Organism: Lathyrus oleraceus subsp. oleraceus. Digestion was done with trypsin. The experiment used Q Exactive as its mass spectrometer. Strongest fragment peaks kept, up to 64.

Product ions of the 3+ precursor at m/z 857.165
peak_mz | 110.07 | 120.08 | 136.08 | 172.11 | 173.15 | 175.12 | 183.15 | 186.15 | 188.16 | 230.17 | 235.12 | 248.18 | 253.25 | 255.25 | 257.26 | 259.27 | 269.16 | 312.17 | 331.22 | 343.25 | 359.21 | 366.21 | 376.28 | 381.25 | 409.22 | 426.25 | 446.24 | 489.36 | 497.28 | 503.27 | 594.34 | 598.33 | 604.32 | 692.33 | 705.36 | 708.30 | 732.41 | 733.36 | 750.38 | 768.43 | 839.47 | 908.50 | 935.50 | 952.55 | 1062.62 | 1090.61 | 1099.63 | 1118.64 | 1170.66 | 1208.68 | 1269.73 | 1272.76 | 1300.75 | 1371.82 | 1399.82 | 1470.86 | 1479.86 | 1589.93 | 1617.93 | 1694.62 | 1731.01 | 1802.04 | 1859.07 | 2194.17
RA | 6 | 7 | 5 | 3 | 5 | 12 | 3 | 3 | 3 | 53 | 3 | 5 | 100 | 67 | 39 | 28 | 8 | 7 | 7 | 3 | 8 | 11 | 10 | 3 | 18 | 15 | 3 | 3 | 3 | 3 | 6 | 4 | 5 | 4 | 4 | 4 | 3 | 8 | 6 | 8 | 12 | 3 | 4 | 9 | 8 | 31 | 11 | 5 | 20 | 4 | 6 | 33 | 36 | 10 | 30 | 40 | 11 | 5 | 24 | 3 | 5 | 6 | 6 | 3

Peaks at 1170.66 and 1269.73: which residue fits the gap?
The distance between the peaks is 99.07, which fits the residue mass of valine (V), 99.07.

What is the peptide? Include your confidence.
(tmt)-ESGTEK(tmt)PIVAFIAGLTAPPGR
Posterior probability: 0.99

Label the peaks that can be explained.
120.08 F immonium | 175.12 y1 | 230.17 cleaved tag | 312.17 y3-NH3 | 331.22 a1 | 359.21 b1 | 381.25 internal-PIVA | 409.22 y4-NH3 | 426.25 y4 | 446.24 b2 | 497.28 y5 | 503.27 b3 | 594.34 b7++ | 598.33 y6 | 604.32 b4 | 705.36 a5 | 733.36 b5 | 768.43 y8 | 839.47 y9 | 952.55 y10 | 1062.62 y19++ | 1090.61 b6 | 1099.63 y11 | 1170.66 y12 | 1269.73 y13 | 1272.76 a8 | 1300.75 b8 | 1371.82 a9 | 1399.82 b9 | 1470.86 b10 | 1479.86 y15 | 1589.93 a11 | 1617.93 b11 | 1731.01 b12 | 1802.04 b13 | 1859.07 b14